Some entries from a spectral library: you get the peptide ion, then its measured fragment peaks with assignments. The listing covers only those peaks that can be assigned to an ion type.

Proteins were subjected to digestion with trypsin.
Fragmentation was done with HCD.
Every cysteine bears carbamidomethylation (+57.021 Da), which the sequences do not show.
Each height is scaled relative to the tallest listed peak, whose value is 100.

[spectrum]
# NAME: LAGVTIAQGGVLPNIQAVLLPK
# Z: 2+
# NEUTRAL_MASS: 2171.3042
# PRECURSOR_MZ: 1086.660
|ProductMz|RA|ion|
|---:|---:|---:|
|129.1020|16|y1-H2O|
|147.1127|12|y1|
|185.1286|11|b2|
|215.1391|11|TI internal|
|242.1500|17|b3|
|244.1653|59|y2|
|313.2229|26|a4|
|325.1859|20|LPN internal|
|329.1814|10|AGVT internal|
|341.2172|13|b4|
|357.2504|19|y3|
|414.2744|8|a5|
|424.2548|40|b5-H2O|
|438.2742|25|LPNI internal|
|442.2658|24|b5|
|453.2433|17|PNIQ internal|
|470.3323|18|y4|
|524.2812|15|PNIQA internal|
|527.3513|12|a6|
|537.3419|28|b6-H2O|
|555.3517|17|b6|
|608.3729|18|b7-H2O|
|623.3503|34|PNIQAV internal|
|626.3825|8|b7|
|640.4397|8|y6|
|736.4344|34|b8-H2O|
|768.4911|10|y7|
|868.4917|8|b10|
|949.5506|16|b11-H2O|
|950.5374|9|b11-NH3|
|1062.6398|16|b12-H2O|
|1063.6241|11|b12-NH3|
|1080.6266|11|b12|
|1092.6781|100|y10|
|1205.7625|50|y11|
|1361.8636|24|y13|
|1418.8657|62|y14|
|1529.9056|16|y15-NH3|
|1546.9354|30|y15|
|1617.9646|41|y16|
|1832.0774|8|y18|
Certainty: near certain

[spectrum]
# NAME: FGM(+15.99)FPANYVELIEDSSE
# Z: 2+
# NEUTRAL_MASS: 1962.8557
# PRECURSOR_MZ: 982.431
|ProductMz|RA|ion|
|---:|---:|---:|
|120.0813|47|Imm-F|
|136.0755|38|Imm-Y|
|148.0606|50|y1|
|175.0704|16|SS internal|
|199.1804|11|LI-CO internal|
|203.0647|9|DS internal|
|215.1386|15|EL-CO internal|
|217.0811|42|y2-H2O|
|227.0654|15|ED-H2O internal|
|227.1758|16|LI internal|
|235.0919|100|y2|
|243.1337|37|EL internal|
|245.0772|14|ED internal|
|283.1396|24|PAN internal|
|304.1133|14|y3-H2O|
|314.0984|38|EDS-H2O internal|
|322.1251|34|y3|
|332.1089|13|EDS internal|
|352.1312|67|b3|
|358.1602|35|IED internal|
|419.1396|14|y4-H2O|
|445.1920|10|IEDS internal|
|446.2029|30|PANY internal|
|499.1997|13|b4|
|548.1758|9|y5-H2O|
|566.1901|37|y5|
|667.2847|13|b6|
|674.3095|28|PANYVE internal|
|679.2846|16|y6|
|764.3040|11|b7-NH3|
|781.3340|15|b7|
|792.3720|9|y7|
|944.4014|36|b8|
|1155.4844|16|b10-NH3|
|1172.5078|62|b10|
|1268.5575|16|b11-NH3|
|1285.5809|45|b11|
|1398.6589|14|b12|
Certainty: near certain

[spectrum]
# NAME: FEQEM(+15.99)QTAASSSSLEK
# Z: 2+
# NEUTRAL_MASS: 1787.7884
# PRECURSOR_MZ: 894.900
|ProductMz|RA|ion|
|---:|---:|---:|
|120.0806|39|Imm-F|
|129.1022|32|y1-H2O|
|147.1125|26|y1|
|249.1232|39|a2|
|258.1445|22|y2-H2O|
|277.1177|42|b2|
|405.1787|26|b3|
|476.2723|19|y4|
|534.2199|27|b4|
|563.3043|17|y5|
|650.3396|38|y6|
|681.2656|22|b5|
|737.3684|76|y7|
|747.8337|26|y14-H2O++|
|808.4056|100|y8|
|879.4439|90|y9|
|980.4882|89|y10|
|1091.5156|28|y11-NH3|
|1108.5453|47|y11|
|1255.5834|35|y12|
|1384.6136|23|y13|
|1385.6100|25|y13 M+1|
Certainty: near certain

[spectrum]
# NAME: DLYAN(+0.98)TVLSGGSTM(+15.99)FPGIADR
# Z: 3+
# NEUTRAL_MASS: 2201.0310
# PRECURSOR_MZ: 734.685
|ProductMz|RA|ion|
|---:|---:|---:|
|120.0807|22|Imm-F|
|136.0755|55|Imm-Y|
|155.0813|2|PG internal|
|175.1186|19|y1|
|201.1231|64|a2|
|202.0820|2|SGG internal|
|207.1127|4|YA-CO internal|
|217.0818|2|N(+0.98)T internal|
|229.1180|32|b2|
|235.1071|5|YA internal|
|249.0892|5|TM(+15.99) internal|
|270.1082|3|AN(+0.98)T-H2O internal|
|288.1176|6|AN(+0.98)T internal|
|290.1438|6|y2|
|298.1379|7|N(+0.98)TV-H2O internal|
|314.6739|18|y6++|
|316.1481|2|N(+0.98)TV internal|
|350.1328|6|YAN(+0.98) internal|
|361.1822|21|y3|
|387.1835|5|AN(+0.98)TV internal|
|388.2047|4|y7++|
|392.1816|19|b3|
|463.2188|6|b4|
|474.2678|3|y4|
|531.2871|15|y5|
|628.3405|100|y6|
|656.2906|2|y13++|
|661.2812|6|b6-H2O|
|679.2946|5|b6|
|760.3463|10|b7-H2O|
|775.4077|38|y7|
|778.3569|4|b7|
|858.4437|5|y8-CH4SO|
|873.4357|2|b8-H2O|
|891.4505|3|b8|
|922.4423|16|y8|
|959.4977|3|y9-CH4SO|
|1023.4839|6|y9|
|1110.5155|5|y10|
|1167.5413|5|y11|
|1224.5509|8|y12|
|1293.6000|2|y13-H2O|
|1311.5940|15|y13|
|1424.6667|5|y14|
Certainty: near certain